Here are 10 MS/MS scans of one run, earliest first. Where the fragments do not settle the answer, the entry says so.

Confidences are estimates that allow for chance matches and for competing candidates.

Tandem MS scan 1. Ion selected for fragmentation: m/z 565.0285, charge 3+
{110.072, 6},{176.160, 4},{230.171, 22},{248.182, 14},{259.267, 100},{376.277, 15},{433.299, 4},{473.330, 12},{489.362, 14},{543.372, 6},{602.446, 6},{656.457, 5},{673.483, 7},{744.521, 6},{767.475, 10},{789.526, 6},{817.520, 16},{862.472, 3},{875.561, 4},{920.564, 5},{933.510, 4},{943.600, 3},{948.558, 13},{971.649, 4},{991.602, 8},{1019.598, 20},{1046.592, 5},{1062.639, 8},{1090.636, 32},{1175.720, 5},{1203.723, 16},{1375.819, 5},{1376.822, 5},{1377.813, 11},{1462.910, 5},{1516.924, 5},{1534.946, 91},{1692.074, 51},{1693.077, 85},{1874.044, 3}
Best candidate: (tmt)-TK(tmt)EMAAILK(tmt) as its M+1 isotope (firm, 99%)
Bonds covered: 6 of 8
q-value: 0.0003
Source protein: Large ribosomal subunit protein uL4 (rplD, P42921)
Peak identities:
{110.072, 6} ?,{176.160, 4} ?,{230.171, 22} whole tag,{248.182, 14} ?,{259.267, 100} ?,{376.277, 15} y1,{433.299, 4} ?,{473.330, 12} ?,{489.362, 14} y2,{543.372, 6} ?,{602.446, 6} y3,{656.457, 5} y4-NH3,{673.483, 7} y4,{744.521, 6} y5,{767.475, 10} ?,{789.526, 6} a3,{817.520, 16} b3,{862.472, 3} ?,{875.561, 4} y6,{920.564, 5} a4,{933.510, 4} ?,{943.600, 3} ?,{948.558, 13} b4,{971.649, 4} ?,{991.602, 8} a5,{1019.598, 20} b5,{1046.592, 5} ?,{1062.639, 8} a6,{1090.636, 32} b6,{1175.720, 5} a7,{1203.723, 16} b7,{1375.819, 5} ?,{1376.822, 5} ?,{1377.813, 11} ?,{1462.910, 5} ?,{1516.924, 5} ?,{1534.946, 91} ?,{1692.074, 51} precursor,{1693.077, 85} precursor isotope,{1874.044, 3} ?

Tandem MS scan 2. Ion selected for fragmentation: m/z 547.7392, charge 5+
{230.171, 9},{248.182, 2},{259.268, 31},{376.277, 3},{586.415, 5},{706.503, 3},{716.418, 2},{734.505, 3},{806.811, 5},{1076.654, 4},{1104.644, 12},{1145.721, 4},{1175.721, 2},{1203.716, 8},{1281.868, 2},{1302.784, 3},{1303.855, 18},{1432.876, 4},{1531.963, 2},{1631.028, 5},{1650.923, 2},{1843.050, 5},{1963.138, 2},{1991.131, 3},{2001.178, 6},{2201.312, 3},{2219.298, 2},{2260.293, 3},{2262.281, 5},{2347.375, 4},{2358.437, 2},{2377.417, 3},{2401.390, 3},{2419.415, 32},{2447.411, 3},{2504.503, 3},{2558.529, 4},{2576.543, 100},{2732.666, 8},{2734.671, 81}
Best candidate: (tmt)-FK(tmt)PSGEVVEGPAIK(tmt)PLK(tmt) + a sodium ion in place of a proton (+21.982 Da) (site open) (tentative, 40%)
Peak identities:
{230.171, 9} whole tag,{248.182, 2} ?,{259.268, 31} ?,{376.277, 3} y1,{586.415, 5} y3,{706.503, 3} a2,{716.418, 2} ?,{734.505, 3} ?,{806.811, 5} ?,{1076.654, 4} a6,{1104.644, 12} b6,{1145.721, 4} ?,{1175.721, 2} a7,{1203.716, 8} b7,{1281.868, 2} y8,{1302.784, 3} b8,{1303.855, 18} ?,{1432.876, 4} ?,{1531.963, 2} y10,{1631.028, 5} y11,{1650.923, 2} ?,{1843.050, 5} ?,{1963.138, 2} ?,{1991.131, 3} ?,{2001.178, 6} y15,{2201.312, 3} ?,{2219.298, 2} ?,{2260.293, 3} ?,{2262.281, 5} ?,{2347.375, 4} ?,{2358.437, 2} y16,{2377.417, 3} ?,{2401.390, 3} ?,{2419.415, 32} ?,{2447.411, 3} ?,{2504.503, 3} ?,{2558.529, 4} ?,{2576.543, 100} ?,{2732.666, 8} ?,{2734.671, 81} precursor

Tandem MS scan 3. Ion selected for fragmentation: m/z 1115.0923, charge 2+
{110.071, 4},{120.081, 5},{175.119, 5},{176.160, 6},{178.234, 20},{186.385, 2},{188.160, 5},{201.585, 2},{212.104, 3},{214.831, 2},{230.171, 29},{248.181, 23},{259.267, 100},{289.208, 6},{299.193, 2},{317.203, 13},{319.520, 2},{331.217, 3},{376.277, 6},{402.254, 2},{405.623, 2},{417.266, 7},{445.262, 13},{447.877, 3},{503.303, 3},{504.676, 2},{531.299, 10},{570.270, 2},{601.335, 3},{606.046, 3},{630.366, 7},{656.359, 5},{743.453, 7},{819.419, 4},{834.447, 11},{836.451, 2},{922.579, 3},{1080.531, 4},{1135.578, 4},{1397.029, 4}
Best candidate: (tmt)-SQPNYFNTVIPFQSSLR as its M+2 isotope (good, 90%)
Bonds covered: 7 of 16
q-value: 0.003
Source protein: Uncharacterized protein YojO (yojO, O31849)
Peak identities:
{110.071, 4} ?,{120.081, 5} imm(F),{175.119, 5} y1,{176.160, 6} ?,{178.234, 20} ?,{186.385, 2} ?,{188.160, 5} ?,{201.585, 2} ?,{212.104, 3} ?,{214.831, 2} ?,{230.171, 29} whole tag,{248.181, 23} ?,{259.267, 100} ?,{289.208, 6} a1,{299.193, 2} ?,{317.203, 13} b1,{319.520, 2} ?,{331.217, 3} ?,{376.277, 6} ?,{402.254, 2} ?,{405.623, 2} ?,{417.266, 7} a2,{445.262, 13} b2,{447.877, 3} ?,{503.303, 3} ?,{504.676, 2} ?,{531.299, 10} ?,{570.270, 2} ?,{601.335, 3} ?,{606.046, 3} ?,{630.366, 7} ?,{656.359, 5} b4,{743.453, 7} ?,{819.419, 4} b5,{834.447, 11} y7,{836.451, 2} ?,{922.579, 3} ?,{1080.531, 4} b7,{1135.578, 4} ?,{1397.029, 4} ?

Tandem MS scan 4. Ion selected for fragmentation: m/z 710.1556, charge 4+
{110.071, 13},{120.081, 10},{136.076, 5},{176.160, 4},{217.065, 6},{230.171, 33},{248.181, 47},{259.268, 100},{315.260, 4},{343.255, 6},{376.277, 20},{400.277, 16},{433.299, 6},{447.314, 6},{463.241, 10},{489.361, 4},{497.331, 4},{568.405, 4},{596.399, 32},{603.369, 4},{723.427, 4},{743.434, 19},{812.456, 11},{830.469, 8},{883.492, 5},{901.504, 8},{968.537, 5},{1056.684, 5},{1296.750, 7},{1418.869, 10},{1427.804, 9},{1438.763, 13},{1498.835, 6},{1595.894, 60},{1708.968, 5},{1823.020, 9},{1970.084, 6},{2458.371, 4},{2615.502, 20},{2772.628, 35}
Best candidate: (tmt)-GLPVM(ox)SAINLPAMTK(tmt)DEFAK(tmt) as its M+1 isotope (firm, 98%)
Bonds covered: 15 of 19
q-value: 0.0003
Source protein: D-3-phosphoglycerate dehydrogenase (serA, P35136)
Peak identities:
{110.071, 13} ?,{120.081, 10} imm(F),{136.076, 5} ?,{176.160, 4} ?,{217.065, 6} ?,{230.171, 33} whole tag,{248.181, 47} ?,{259.268, 100} ?,{315.260, 4} ?,{343.255, 6} ?,{376.277, 20} y1,{400.277, 16} b2,{433.299, 6} ?,{447.314, 6} y2,{463.241, 10} ?,{489.361, 4} ?,{497.331, 4} b3,{568.405, 4} a4,{596.399, 32} b4,{603.369, 4} ?,{723.427, 4} y4,{743.434, 19} b5,{812.456, 11} b6-H2O,{830.469, 8} b6,{883.492, 5} b7-H2O,{901.504, 8} b7,{968.537, 5} ?,{1056.684, 5} ?,{1296.750, 7} y7,{1418.869, 10} ?,{1427.804, 9} y8,{1438.763, 13} ?,{1498.835, 6} y9,{1595.894, 60} y10,{1708.968, 5} y11,{1823.020, 9} y12,{1970.084, 6} ?,{2458.371, 4} ?,{2615.502, 20} ?,{2772.628, 35} ?

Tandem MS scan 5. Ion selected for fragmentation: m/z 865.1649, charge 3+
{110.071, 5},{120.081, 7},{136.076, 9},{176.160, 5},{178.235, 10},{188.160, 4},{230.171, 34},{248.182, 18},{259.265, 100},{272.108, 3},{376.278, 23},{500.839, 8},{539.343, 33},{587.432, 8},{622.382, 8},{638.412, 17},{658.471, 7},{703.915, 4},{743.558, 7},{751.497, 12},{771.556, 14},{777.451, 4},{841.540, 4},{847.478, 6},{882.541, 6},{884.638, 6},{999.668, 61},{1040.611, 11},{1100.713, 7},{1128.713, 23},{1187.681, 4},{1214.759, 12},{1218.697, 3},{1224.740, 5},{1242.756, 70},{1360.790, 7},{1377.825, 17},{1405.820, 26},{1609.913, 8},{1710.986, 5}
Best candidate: (tmt)-K(tmt)ALLDENYFGTMLVYK(tmt) as its M+1 isotope (firm, 99%)
Bonds covered: 15 of 15
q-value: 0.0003
Source protein: Phosphate acetyltransferase (pta, P39646)
Peak identities:
{110.071, 5} ?,{120.081, 7} imm(F),{136.076, 9} imm(Y),{176.160, 5} ?,{178.235, 10} ?,{188.160, 4} ?,{230.171, 34} whole tag,{248.182, 18} ?,{259.265, 100} ?,{272.108, 3} ?,{376.278, 23} y1,{500.839, 8} ?,{539.343, 33} y2,{587.432, 8} b1,{622.382, 8} ?,{638.412, 17} y3,{658.471, 7} b2,{703.915, 4} ?,{743.558, 7} a3,{751.497, 12} y4,{771.556, 14} b3,{777.451, 4} ?,{841.540, 4} ?,{847.478, 6} b11-NH3^2,{882.541, 6} y5,{884.638, 6} b4,{999.668, 61} b5,{1040.611, 11} y7,{1100.713, 7} a6,{1128.713, 23} b6,{1187.681, 4} y8,{1214.759, 12} a7,{1218.697, 3} ?,{1224.740, 5} b7-H2O,{1242.756, 70} b7,{1360.790, 7} ?,{1377.825, 17} a8,{1405.820, 26} b8,{1609.913, 8} b10,{1710.986, 5} ?

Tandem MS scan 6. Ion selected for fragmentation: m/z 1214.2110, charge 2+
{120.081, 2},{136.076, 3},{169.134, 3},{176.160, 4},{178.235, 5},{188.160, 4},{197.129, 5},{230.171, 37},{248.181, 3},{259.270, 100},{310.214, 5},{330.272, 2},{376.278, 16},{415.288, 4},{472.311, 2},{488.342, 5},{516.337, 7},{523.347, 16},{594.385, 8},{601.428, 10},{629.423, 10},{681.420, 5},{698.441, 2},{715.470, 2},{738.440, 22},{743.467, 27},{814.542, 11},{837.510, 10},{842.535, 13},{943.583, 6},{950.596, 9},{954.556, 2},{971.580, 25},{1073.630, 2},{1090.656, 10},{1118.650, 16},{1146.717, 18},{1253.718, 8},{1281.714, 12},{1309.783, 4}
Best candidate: K(tmt)GTLNVEFYPVLVGSAFK(tmt) (fair, 80%) / (tmt)-KGTLNVEFYPVLVGSAFK(tmt) (speculative, 15%)
The site of the modification is ambiguous.
Source protein: Elongation factor G (fusA, P80868)
Peak identities for the first candidate:
{120.081, 2} imm(F),{136.076, 3} imm(Y),{169.134, 3} internal PV-CO,{176.160, 4} ?,{178.235, 5} ?,{188.160, 4} ?,{197.129, 5} internal PV,{230.171, 37} whole tag,{248.181, 3} ?,{259.270, 100} ?,{310.214, 5} internal PVL,{330.272, 2} a1,{376.278, 16} y1,{415.288, 4} b2,{472.311, 2} ?,{488.342, 5} a3,{516.337, 7} b3,{523.347, 16} y2,{594.385, 8} y3,{601.428, 10} a4,{629.423, 10} b4,{681.420, 5} y4,{698.441, 2} ?,{715.470, 2} a5,{738.440, 22} y5,{743.467, 27} b5,{814.542, 11} a6,{837.510, 10} y6,{842.535, 13} b6,{943.583, 6} a7,{950.596, 9} y7,{954.556, 2} b7-NH3,{971.580, 25} b7,{1073.630, 2} ?,{1090.656, 10} a8,{1118.650, 16} b8,{1146.717, 18} y9,{1253.718, 8} a9,{1281.714, 12} b9,{1309.783, 4} y10

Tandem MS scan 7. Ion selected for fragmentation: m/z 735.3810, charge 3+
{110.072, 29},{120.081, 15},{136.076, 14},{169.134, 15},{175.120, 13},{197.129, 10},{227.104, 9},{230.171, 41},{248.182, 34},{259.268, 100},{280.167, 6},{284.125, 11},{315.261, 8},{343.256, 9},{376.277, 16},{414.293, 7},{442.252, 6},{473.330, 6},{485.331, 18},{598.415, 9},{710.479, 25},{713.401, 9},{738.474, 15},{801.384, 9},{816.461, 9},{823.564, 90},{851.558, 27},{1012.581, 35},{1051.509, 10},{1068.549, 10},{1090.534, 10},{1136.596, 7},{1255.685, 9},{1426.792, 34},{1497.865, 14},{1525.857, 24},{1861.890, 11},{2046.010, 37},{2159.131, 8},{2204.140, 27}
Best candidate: (tmt)-IWGGTALADFGYTIPSQR and a sodium ion in place of a proton (+21.982 Da), position not fixed by the fragments (speculative, 30%)
Peak identities:
{110.072, 29} ?,{120.081, 15} imm(F),{136.076, 14} imm(Y),{169.134, 15} ?,{175.120, 13} y1,{197.129, 10} ?,{227.104, 9} ?,{230.171, 41} whole tag,{248.182, 34} ?,{259.268, 100} ?,{280.167, 6} ?,{284.125, 11} ?,{315.261, 8} a1,{343.256, 9} b1,{376.277, 16} ?,{414.293, 7} ?,{442.252, 6} ?,{473.330, 6} ?,{485.331, 18} ?,{598.415, 9} ?,{710.479, 25} ?,{713.401, 9} ?,{738.474, 15} ?,{801.384, 9} y15-NH3^2,{816.461, 9} ?,{823.564, 90} ?,{851.558, 27} ?,{1012.581, 35} ?,{1051.509, 10} ?,{1068.549, 10} y9,{1090.534, 10} ?,{1136.596, 7} b9,{1255.685, 9} ?,{1426.792, 34} ?,{1497.865, 14} ?,{1525.857, 24} ?,{1861.890, 11} y17,{2046.010, 37} ?,{2159.131, 8} ?,{2204.140, 27} precursor

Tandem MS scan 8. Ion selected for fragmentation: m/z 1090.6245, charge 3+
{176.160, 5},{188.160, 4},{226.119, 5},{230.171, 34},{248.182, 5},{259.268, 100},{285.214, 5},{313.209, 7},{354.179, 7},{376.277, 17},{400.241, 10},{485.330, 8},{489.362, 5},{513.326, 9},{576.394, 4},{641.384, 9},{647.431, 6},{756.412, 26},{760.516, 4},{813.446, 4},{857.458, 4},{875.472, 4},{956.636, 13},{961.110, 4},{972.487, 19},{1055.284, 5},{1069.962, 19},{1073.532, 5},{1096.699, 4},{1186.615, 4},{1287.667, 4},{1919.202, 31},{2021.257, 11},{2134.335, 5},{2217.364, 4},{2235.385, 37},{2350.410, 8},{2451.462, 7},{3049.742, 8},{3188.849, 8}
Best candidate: (tmt)-M(ox)SIQDTN(deam)TITPQQLINIRPVIASIK(tmt) (speculative, 35%) / (tmt)-M(ox)SIQDTNTITPQQLINIRPVIASIK(tmt) as its M+1 isotope (speculative, 30%) / (tmt)-M(ox)SIQDTNTITPQQLIN(deam)IRPVIASIK(tmt) (speculative, 5%)
Peak identities for the first candidate:
{176.160, 5} ?,{188.160, 4} ?,{226.119, 5} ?,{230.171, 34} whole tag,{248.182, 5} ?,{259.268, 100} ?,{285.214, 5} ?,{313.209, 7} ?,{354.179, 7} ?,{376.277, 17} y1,{400.241, 10} b2-CH4SO,{485.330, 8} ?,{489.362, 5} y2,{513.326, 9} b3-CH4SO,{576.394, 4} y3,{641.384, 9} b4-CH4SO,{647.431, 6} y4,{756.412, 26} b5-CH4SO,{760.516, 4} y5,{813.446, 4} ?,{857.458, 4} b6-CH4SO,{875.472, 4} ?,{956.636, 13} y7,{961.110, 4} ?,{972.487, 19} b7-CH4SO,{1055.284, 5} ?,{1069.962, 19} ?,{1073.532, 5} b8-CH4SO,{1096.699, 4} ?,{1186.615, 4} b9-CH4SO,{1287.667, 4} b10-CH4SO,{1919.202, 31} y15,{2021.257, 11} ?,{2134.335, 5} ?,{2217.364, 4} y18-NH3,{2235.385, 37} ?,{2350.410, 8} ?,{2451.462, 7} ?,{3049.742, 8} ?,{3188.849, 8} ?

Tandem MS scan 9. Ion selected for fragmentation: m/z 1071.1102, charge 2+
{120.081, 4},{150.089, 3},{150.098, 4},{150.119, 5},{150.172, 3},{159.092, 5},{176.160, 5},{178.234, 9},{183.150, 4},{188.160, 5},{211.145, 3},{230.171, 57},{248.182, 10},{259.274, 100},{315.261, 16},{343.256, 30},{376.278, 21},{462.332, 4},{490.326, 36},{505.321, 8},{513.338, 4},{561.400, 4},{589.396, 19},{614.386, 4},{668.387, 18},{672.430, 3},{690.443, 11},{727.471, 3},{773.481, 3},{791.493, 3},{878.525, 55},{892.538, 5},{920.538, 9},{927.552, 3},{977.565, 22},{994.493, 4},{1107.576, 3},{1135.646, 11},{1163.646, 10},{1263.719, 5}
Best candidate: (tmt)-IFVTTEGWVPIYEK(tmt) as its M+1 isotope (firm, 99%)
Bonds covered: 12 of 13
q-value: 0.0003
Source protein: Acireductone dioxygenase (mtnD, O31669)
Peak identities:
{120.081, 4} imm(F),{150.089, 3} ?,{150.098, 4} ?,{150.119, 5} ?,{150.172, 3} ?,{159.092, 5} imm(W),{176.160, 5} ?,{178.234, 9} ?,{183.150, 4} internal PI-CO,{188.160, 5} ?,{211.145, 3} internal PI,{230.171, 57} whole tag,{248.182, 10} ?,{259.274, 100} ?,{315.261, 16} a1,{343.256, 30} b1,{376.278, 21} y1,{462.332, 4} a2,{490.326, 36} b2,{505.321, 8} y2,{513.338, 4} ?,{561.400, 4} a3,{589.396, 19} b3,{614.386, 4} ?,{668.387, 18} y3,{672.430, 3} b4-H2O,{690.443, 11} b4,{727.471, 3} ?,{773.481, 3} b5-H2O,{791.493, 3} b5,{878.525, 55} y5,{892.538, 5} a6,{920.538, 9} b6,{927.552, 3} ?,{977.565, 22} b7,{994.493, 4} ?,{1107.576, 3} ?,{1135.646, 11} a8,{1163.646, 10} b8,{1263.719, 5} ?

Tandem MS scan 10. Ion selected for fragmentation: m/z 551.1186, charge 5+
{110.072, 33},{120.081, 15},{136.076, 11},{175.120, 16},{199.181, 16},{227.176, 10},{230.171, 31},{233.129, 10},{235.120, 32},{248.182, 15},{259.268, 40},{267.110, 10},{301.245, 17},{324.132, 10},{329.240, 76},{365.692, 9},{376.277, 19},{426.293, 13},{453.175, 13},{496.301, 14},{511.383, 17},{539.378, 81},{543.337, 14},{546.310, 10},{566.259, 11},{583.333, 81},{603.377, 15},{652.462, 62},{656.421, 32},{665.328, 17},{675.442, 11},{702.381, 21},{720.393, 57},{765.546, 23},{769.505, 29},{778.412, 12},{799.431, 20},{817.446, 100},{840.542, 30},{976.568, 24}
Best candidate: (tmt)-VPILLLLGEHEVIYDPHSALHR as its M+1 isotope (good, 90%)
Bonds covered: 10 of 21
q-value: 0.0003
Source protein: Uncharacterized carboxylesterase nap (nap, P96688)
Peak identities:
{110.072, 33} imm(H),{120.081, 15} ?,{136.076, 11} imm(Y),{175.120, 16} y1,{199.181, 16} internal IL-CO,{227.176, 10} internal IL,{230.171, 31} whole tag,{233.129, 10} ?,{235.120, 32} internal PH,{248.182, 15} ?,{259.268, 40} ?,{267.110, 10} internal EH,{301.245, 17} a1,{324.132, 10} internal GEH,{329.240, 76} b1,{365.692, 9} ?,{376.277, 19} ?,{426.293, 13} b2,{453.175, 13} internal GEHE,{496.301, 14} y4,{511.383, 17} a3,{539.378, 81} b3,{543.337, 14} ?,{546.310, 10} ?,{566.259, 11} ?,{583.333, 81} y5,{603.377, 15} ?,{652.462, 62} b4,{656.421, 32} ?,{665.328, 17} ?,{675.442, 11} ?,{702.381, 21} y6-H2O,{720.393, 57} y6,{765.546, 23} b5,{769.505, 29} ?,{778.412, 12} ?,{799.431, 20} y7-H2O,{817.446, 100} y7,{840.542, 30} ?,{976.568, 24} ?

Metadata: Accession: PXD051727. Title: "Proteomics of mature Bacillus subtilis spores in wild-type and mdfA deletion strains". Sample: Bacillus subtilis PY79. Cleaved with trypsin. Run on Orbitrap Fusion.